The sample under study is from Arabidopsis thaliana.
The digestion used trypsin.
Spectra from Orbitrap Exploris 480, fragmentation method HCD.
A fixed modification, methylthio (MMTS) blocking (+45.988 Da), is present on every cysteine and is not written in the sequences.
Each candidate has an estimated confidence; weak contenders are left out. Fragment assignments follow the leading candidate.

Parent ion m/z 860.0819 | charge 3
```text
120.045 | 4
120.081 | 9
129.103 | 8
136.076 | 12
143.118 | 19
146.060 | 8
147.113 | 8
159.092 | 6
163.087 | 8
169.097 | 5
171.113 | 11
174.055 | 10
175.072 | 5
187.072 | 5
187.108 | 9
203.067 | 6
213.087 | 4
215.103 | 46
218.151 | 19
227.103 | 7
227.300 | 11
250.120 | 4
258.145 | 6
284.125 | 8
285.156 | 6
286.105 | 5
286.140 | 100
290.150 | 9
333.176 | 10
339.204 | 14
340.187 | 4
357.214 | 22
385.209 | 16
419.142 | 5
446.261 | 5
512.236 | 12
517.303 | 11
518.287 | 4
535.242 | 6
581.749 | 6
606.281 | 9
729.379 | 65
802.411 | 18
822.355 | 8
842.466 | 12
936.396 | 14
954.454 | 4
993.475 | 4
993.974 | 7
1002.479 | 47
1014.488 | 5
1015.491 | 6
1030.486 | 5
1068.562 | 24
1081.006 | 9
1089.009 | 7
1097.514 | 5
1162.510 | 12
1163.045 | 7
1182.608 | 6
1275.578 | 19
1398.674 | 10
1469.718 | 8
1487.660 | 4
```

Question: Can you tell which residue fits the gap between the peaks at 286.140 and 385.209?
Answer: Gap 99.069: valine (V), residue mass 99.068.

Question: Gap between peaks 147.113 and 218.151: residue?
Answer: The observed gap, 71.038, agrees with the residue mass of alanine (A), 71.037.

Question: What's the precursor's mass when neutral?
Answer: Multiplying (m/z − 1.00728) by 3 gives a neutral mass of 2577.224 Da.

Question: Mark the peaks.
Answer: 129.10: y1-H2O, 143.12: int. AV-CO, 147.11: y1, 159.09: imm. W, 171.11: int. AV, 187.07: int. DA, 187.11: a2, 213.09: int. PD, 215.10: b2, 218.15: y2, 227.10: int. PE, 258.15: a3, 284.13: int. PDA, 286.14: b3, 290.15: int. VW[+3.9949], 333.18: y3, 340.19: int. PEL, 357.21: a4, 385.21: b4, 446.26: y4, 512.24: int. PDALD, 517.30: y5, 535.24: int. PGWGH, 606.28: int. PGWGHA, 729.38: y7, 842.47: y8, 954.45: b9-H2O, 993.48: y19-H2O^2+, 993.97: y19-NH3^2+, 1002.48: y19^2+, 1068.56: y10, 1089.01: y20-NH3^2+, 1097.51: y20^2+, 1182.61: y11, 1398.67: y13, 1469.72: y14

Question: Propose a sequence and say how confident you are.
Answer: VDAVW[+3.9949]PGWGHASENPELPDALDAK
Match probability: 90%

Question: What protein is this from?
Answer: Acetyl-CoA carboxylase 1 (ACC1, Q38970), residues 121 to 144; the same sequence is also encoded elsewhere (other genes: 3).